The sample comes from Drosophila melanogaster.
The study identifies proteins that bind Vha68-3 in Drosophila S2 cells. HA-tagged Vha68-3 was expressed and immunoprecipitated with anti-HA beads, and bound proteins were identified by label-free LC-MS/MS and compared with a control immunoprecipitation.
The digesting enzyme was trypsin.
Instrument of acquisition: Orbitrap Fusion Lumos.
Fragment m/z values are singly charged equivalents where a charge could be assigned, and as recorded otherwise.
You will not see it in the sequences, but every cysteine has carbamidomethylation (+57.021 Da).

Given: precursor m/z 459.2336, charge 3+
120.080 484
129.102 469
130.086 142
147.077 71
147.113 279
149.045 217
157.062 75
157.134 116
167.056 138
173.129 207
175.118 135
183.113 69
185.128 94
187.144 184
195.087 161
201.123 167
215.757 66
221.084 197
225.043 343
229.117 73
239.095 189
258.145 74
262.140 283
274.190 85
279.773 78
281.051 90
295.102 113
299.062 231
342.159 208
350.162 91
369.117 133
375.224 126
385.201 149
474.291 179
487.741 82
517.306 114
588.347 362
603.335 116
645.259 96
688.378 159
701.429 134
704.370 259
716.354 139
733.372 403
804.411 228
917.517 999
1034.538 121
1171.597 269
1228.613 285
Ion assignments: 147.113: y(1), 262.140: y(2), 375.224: y(3), 474.291: y(4), 603.335: y(5), 1034.538: y(9), 1171.597: y(10), 1228.613: y(11), 342.159: b(3), 645.259: b(6), 129.102: y(1)-H2O, 130.086: y(1)-NH3, 120.080: immonium F
Suggested sequence: FGHSSEKEVLDK (firm)
Chemical formula: C60H94N16O21; Bond coverage: 9 of 11; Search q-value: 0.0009; Observed mass: 1374.679 Da; Order not shown by the fragments: S4-E6